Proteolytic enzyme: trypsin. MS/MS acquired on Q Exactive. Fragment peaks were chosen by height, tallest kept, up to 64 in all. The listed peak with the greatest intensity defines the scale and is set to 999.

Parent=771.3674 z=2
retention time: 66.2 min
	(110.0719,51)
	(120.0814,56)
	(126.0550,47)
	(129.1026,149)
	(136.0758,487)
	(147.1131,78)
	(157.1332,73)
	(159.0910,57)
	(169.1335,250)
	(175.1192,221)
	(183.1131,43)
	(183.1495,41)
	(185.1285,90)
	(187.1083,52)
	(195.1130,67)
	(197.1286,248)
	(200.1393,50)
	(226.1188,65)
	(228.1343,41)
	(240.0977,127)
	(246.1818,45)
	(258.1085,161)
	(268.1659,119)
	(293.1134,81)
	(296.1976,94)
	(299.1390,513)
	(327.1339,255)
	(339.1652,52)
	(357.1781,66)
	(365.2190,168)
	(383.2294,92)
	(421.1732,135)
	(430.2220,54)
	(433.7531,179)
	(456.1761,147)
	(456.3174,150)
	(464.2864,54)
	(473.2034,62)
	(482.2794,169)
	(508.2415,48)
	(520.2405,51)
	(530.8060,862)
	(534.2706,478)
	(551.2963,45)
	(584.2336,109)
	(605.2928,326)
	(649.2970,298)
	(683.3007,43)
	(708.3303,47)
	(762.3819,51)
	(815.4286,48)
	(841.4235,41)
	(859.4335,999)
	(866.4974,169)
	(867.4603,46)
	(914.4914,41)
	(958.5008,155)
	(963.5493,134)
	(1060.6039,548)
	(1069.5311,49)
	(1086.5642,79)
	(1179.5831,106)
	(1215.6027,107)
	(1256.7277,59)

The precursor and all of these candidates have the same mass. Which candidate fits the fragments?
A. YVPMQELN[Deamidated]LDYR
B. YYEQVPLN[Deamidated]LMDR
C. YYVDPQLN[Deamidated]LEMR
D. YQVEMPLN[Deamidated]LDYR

Result: B, YYEQVPLN[Deamidated]LMDR.

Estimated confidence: 99%
Annotated peaks: 136.0758 imm Y; 169.1335 int VP-CO; 175.1192 y1+; 197.1286 int VP; 200.1393 int QV-CO; 228.1343 int QV; 240.0977 int EQ-H2O; 258.1085 int EQ; 293.1134 int YE; 299.1390 a2+; 327.1339 b2+; 339.1652 int EQV-H2O; 357.1781 int EQV; 421.1732 int YEQ; 430.2220 y7++; 456.1761 b3+; 520.2405 int YEQV; 534.2706 y4+; 584.2336 b4+; 649.2970 y5+; 683.3007 b5+; 762.3819 y6+; 841.4235 y7-H2O+; 859.4335 y7+; 958.5008 y8+; 1069.5311 y9-NH3+; 1086.5642 y9+; 1215.6027 y10+